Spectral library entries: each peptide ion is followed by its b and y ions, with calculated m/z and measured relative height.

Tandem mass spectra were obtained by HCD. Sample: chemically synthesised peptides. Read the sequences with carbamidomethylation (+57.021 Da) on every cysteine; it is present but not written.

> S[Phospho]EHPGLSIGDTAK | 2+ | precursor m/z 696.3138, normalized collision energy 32
147.113:12 y(1)
218.150:7 y(2)
319.198:14 y(3)
434.107:15 b(3)
434.225:1 y(4)
479.764:6 y(10) 2+
491.246:9 y(5)
548.293:10 y(11) 2+
604.330:5 y(6)
612.815:2 y(12) 2+
691.362:9 y(7)
701.265:2 b(6)
788.297:1 b(7)
804.446:3 y(8)
861.468:9 y(9)
958.520:100 y(10)
1073.430:2 b(10)

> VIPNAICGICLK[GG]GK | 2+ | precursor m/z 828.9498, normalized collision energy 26
213.160:2 b(2)
446.272:2 y(3)
495.293:2 b(5)
608.377:1 b(6)
719.387:3 y(5)
722.874:100 y(12) 2+
779.416:2 y(13) 2+
889.492:4 y(7)
938.513:1 b(9)
1049.523:9 y(8)
1162.607:3 y(9)
1233.644:2 y(10)
1444.740:5 y(12)

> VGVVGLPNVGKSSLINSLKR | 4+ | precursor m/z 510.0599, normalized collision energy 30
157.097:12 b(2)
175.119:4 y(1)
256.166:16 b(3)
303.214:1 y(2)
309.190:1 y(5) 2+
355.234:1 b(4)
365.732:2 y(6) 2+
401.579:1 y(11) 3+
412.255:1 b(5)
503.330:4 y(4)
504.967:68 y(14) 3+
509.306:7 y(9) 2+
525.340:4 b(6)
542.661:6 y(15) 3+
561.669:1 y(16) 3+
594.691:6 y(17) 3+
617.373:12 y(5)
622.392:2 b(7)
708.420:12 y(13) 2+
730.457:6 y(6)
756.946:100 y(14) 2+
813.489:5 y(15) 2+
841.999:19 y(16) 2+
843.541:2 y(7)
891.533:7 y(17) 2+
892.525:3 b(10)
930.573:3 y(8)
1017.605:6 y(9)

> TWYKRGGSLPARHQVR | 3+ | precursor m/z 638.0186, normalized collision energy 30
175.119:100 y(1)
270.156:8 y(4) 2+
288.134:53 b(2)
402.246:8 y(3)
432.252:11 y(7) 2+
451.198:8 b(3)
539.305:40 y(4)
589.331:64 y(11) 2+
667.382:8 y(12) 2+
687.375:32 b(12) 2+
735.394:9 b(5)
755.905:6 b(13) 2+
819.934:26 b(14) 2+
869.468:66 b(15) 2+
1049.553:19 b(9)

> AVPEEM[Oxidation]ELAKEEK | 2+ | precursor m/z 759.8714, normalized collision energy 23
171.113:2 b(2)
276.155:2 y(2)
674.819:100 y(11) 2+
1348.630:5 y(11)

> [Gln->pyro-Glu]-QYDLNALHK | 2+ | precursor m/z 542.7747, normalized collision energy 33
147.113:27 y(1)
275.103:35 b(2)
284.172:60 y(2)
291.672:2 y(5) 2+
348.214:27 y(6) 2+
390.130:45 b(3)
397.256:21 y(3)
405.727:28 y(7) 2+
468.293:52 y(4)
487.259:3 y(8) 2+
503.214:14 b(4)
582.336:100 y(5)
617.257:9 b(5)
688.294:38 b(6)
695.420:27 y(6)
801.378:1 b(7)
810.447:23 y(7)
938.437:6 b(8)

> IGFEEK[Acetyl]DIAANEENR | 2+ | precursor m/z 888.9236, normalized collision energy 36
171.113:9 b(2)
175.119:14 y(1)
289.162:27 y(2)
318.181:11 b(3)
418.204:16 y(3)
447.224:6 b(4)
547.247:9 y(4)
576.266:6 b(5)
661.290:25 y(5)
732.327:57 y(6)
746.372:3 b(6)
803.364:100 y(7)
861.399:7 b(7)
916.448:64 y(8)
1031.475:76 y(9)
1201.581:40 y(10)
1330.623:28 y(11)
1459.666:10 y(12)
1606.734:1 y(13)
1663.756:3 y(14)

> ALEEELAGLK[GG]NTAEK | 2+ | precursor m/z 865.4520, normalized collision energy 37
147.113:17 y(1)
185.128:100 b(2)
276.155:17 y(2)
314.171:43 b(3)
347.193:27 y(3)
443.214:34 b(4)
448.240:37 y(4)
459.256:4 y(7) 2+
562.283:69 y(5)
572.256:24 b(5)
685.340:5 b(6)
804.421:58 y(6)
813.399:3 b(8)
917.505:21 y(7)
974.527:89 y(8)
1045.564:75 y(9)
1158.648:28 y(10)
1287.690:16 y(11)
1416.733:7 y(12)
1545.776:3 y(13)

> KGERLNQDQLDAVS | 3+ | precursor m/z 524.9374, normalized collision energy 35
106.050:45 y(1)
205.118:11 y(2)
315.166:1 b(3)
349.701:1 b(6) 2+
413.730:3 b(7) 2+
471.244:25 b(8) 2+
535.273:62 b(9) 2+
591.815:20 b(10) 2+
629.823:1 y(11) 2+
649.328:100 b(11) 2+
684.847:34 b(12) 2+
698.394:3 b(6)
734.381:2 b(13) 2+
826.453:2 b(7)
941.480:5 b(8)
1069.538:2 b(9)

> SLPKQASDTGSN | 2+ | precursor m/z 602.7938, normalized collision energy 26
133.061:29 y(1)
201.123:23 b(2)
220.093:14 y(2)
277.114:9 y(3)
378.162:7 y(4)
464.740:2 b(9) 2+
493.189:2 y(5)
493.251:2 b(10) 2+
502.736:100 y(10) 2+
536.767:3 b(11) 2+
554.330:2 b(5)
559.278:1 y(11) 2+
580.221:5 y(6)
625.367:7 b(6)
651.258:2 y(7)
712.399:2 b(7)
779.317:2 y(8)
827.426:9 b(8)
907.412:3 y(9)
928.473:6 b(9)
985.495:10 b(10)
1004.464:48 y(10)
1072.527:11 b(11)

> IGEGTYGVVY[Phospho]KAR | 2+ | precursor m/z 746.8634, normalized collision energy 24
171.113:5 b(2)
175.119:9 y(1)
246.156:6 y(2)
357.177:5 b(4)
374.251:6 y(3)
458.225:6 b(5)
518.255:5 y(8) 2+
568.779:8 y(9) 2+
597.289:82 y(10) 2+
617.281:42 y(4)
621.288:17 b(6)
661.811:50 y(11) 2+
690.321:87 y(12) 2+
716.349:61 y(5)
777.378:20 b(8)
815.418:21 y(6)
872.439:100 y(7)
876.446:6 b(9)
1035.502:69 y(8)
1136.550:18 y(9)
1193.571:15 y(10)
1318.608:6 b(12)

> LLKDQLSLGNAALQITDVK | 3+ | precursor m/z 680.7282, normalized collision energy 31
147.113:25 y(1)
227.175:21 b(2)
246.181:46 y(2)
361.208:20 y(3)
399.740:4 b(7) 2+
408.745:5 y(7) 2+
462.256:46 y(4)
470.297:6 b(4)
484.792:3 b(9) 2+
541.814:7 b(10) 2+
575.340:59 y(5)
577.332:35 b(11) 2+
598.356:14 b(5)
612.851:4 b(12) 2+
669.393:3 b(13) 2+
703.398:66 y(6)
711.440:19 b(6)
798.472:27 b(7)
816.483:100 y(7)
887.520:86 y(8)
907.505:7 y(17) 2+
911.556:10 b(8)
958.557:26 y(9)
968.578:13 b(9)
1072.600:16 y(10)
1082.620:8 b(10)
1129.621:26 y(11)
1153.658:4 b(11)
1224.695:8 b(12)
1242.705:4 y(12)
1329.737:3 y(13)
1465.837:2 b(14)

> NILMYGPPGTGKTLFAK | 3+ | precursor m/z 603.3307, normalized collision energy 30
147.113:8 y(1)
183.113:12 y(3) 2+
228.134:48 b(2)
341.218:30 b(3)
472.259:4 b(4)
510.298:8 y(10) 2+
558.824:100 y(11) 2+
587.335:58 y(12) 2+
668.867:58 y(13) 2+
692.344:2 b(6)
722.387:2 b(14) 2+
734.387:36 y(14) 2+
764.466:7 y(7)
790.929:44 y(15) 2+
795.921:2 b(15) 2+
847.471:3 y(16) 2+
865.514:4 y(8)
922.536:11 y(9)
1019.588:40 y(10)
1116.641:15 y(11)
1173.663:18 y(12)
1336.726:6 y(13)

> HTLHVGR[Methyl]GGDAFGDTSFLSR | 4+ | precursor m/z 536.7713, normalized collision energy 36
175.119:23 y(1)
239.114:42 b(2)
261.655:5 y(4) 2+
262.151:40 y(2)
348.849:23 b(10) 3+
352.198:10 b(3)
372.528:8 b(11) 3+
375.235:76 y(3)
408.235:1 b(7) 2+
421.551:2 b(12) 3+
465.257:2 b(9) 2+
478.901:7 b(14) 3+
489.257:10 b(4)
522.303:93 y(4)
522.770:92 b(10) 2+
558.289:100 b(11) 2+
588.325:6 b(5)
609.336:93 y(5)
631.823:18 b(12) 2+
660.334:21 b(13) 2+
710.383:35 y(6)
717.847:41 b(14) 2+
750.365:2 y(14) 2+
768.371:6 b(15) 2+
825.410:13 y(7)
882.432:24 y(8)
885.421:1 b(17) 2+
1044.533:4 b(10)
1115.570:2 b(11)